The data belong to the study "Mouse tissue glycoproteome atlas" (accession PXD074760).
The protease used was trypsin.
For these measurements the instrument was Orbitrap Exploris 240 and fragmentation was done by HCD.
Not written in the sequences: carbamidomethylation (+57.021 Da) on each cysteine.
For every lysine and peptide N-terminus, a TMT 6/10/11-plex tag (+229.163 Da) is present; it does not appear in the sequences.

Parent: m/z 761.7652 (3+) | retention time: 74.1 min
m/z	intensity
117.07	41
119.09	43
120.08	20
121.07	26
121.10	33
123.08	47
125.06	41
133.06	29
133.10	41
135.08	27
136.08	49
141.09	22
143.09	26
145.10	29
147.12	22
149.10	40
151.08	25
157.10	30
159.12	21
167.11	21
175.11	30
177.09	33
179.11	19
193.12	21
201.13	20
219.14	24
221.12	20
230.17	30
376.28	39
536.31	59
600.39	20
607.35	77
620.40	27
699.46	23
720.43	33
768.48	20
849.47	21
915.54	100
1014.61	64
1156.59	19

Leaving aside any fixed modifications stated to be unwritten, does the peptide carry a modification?
No reportable modification.

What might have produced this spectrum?
IGLSVSEVISGYEIACK (99%)

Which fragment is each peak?
136.08: immonium Y
230.17: tag ion
376.28: y1+
536.31: y2+
600.39: b4+
607.35: y3+
699.46: b5+
720.43: y4+
768.48: b6-H2O+
849.47: y5+
915.54: b7+
1014.61: b8+
1156.59: y8+

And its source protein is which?
T-complex protein 1 subunit theta (Cct8, P42932), residues 121 to 137 (not unique: other genes encoding it, 1).

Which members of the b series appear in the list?
b4, b5, b7 and b8.